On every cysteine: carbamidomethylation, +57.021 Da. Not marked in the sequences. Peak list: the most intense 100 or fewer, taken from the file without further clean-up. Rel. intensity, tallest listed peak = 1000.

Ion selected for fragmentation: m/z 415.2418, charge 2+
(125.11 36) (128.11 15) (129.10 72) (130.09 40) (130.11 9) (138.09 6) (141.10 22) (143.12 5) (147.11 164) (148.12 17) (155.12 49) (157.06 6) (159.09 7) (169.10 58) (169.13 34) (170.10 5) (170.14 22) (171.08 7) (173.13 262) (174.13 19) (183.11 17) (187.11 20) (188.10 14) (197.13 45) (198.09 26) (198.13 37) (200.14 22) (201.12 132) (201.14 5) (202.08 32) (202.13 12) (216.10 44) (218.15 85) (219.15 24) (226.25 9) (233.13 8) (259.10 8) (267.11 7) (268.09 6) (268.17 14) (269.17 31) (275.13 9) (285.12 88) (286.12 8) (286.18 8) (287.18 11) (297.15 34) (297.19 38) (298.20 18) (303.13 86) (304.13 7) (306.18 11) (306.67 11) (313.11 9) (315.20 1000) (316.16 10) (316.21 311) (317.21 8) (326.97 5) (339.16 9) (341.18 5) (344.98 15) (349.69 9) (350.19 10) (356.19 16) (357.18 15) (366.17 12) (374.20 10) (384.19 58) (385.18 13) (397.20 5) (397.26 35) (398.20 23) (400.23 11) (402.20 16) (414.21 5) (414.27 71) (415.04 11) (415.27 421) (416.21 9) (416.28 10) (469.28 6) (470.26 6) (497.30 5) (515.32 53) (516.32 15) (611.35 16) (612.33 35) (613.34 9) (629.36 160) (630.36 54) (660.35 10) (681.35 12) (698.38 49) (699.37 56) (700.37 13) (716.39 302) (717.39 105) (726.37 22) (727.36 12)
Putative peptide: LSNTVPAK
P(correct): 0.99
Mods: none
Molecular formula: C36H64N10O12
Calculated monoisotopic mass: 828.4705 Da
Intensity explained: 77%
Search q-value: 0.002
Organism: Bos taurus
Neutral mass: 828.469 Da
Cleavage: one end was not made by the enzyme
Order not fixed by the main ion series: T4-V5
Peaks accounted for: 129.10 y1-H2O; 130.09 y1-NH3; 130.11 y1-H2O M+1; 141.10 int PA-CO; 147.11 y1; 148.12 y1 M+1; 169.10 int PA; 169.13 int VP-CO; 170.10 int PA M+1; 173.13 a2; 174.13 a2 M+1; 183.11 b2-H2O; 188.10 int NT-CO; 197.13 int VP; 198.09 int NT-H2O; 200.14 y2-H2O; 201.12 b2; 202.08 int SN; 202.13 b2 M+1; 216.10 int NT; 218.15 y2; 219.15 y2 M+1; 268.17 int VPA; 285.12 int SNT-H2O; 286.12 int SNT-H2O M+1; 297.15 b3-H2O; 297.19 y3-H2O; 298.20 y3-H2O M+1; 303.13 int SNT; 304.13 int SNT M+1; 306.18 y6-H2O++; 306.67 y6-NH3++; 315.20 y3; 316.21 y3 M+1; 317.21 y3 M+2; 349.69 y7-H2O++; 350.19 y7-NH3++; 398.20 b4-H2O; 402.20 int SNTV; 515.32 y5; 516.32 y5 M+1; 611.35 y6-H2O; 612.33 b6; 613.34 b6 M+1; 629.36 y6; 630.36 y6 M+1; 698.38 y7-H2O; 699.37 y7-NH3; 700.37 y7-NH3 M+1; 716.39 y7; 717.39 y7 M+1

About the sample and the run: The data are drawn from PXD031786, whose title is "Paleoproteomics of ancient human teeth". The sample was taken from Homo sapiens. Sample details: material: ancient tooth. Proteins were proteolysed with trypsin. Instrument: Orbitrap Exploris 480.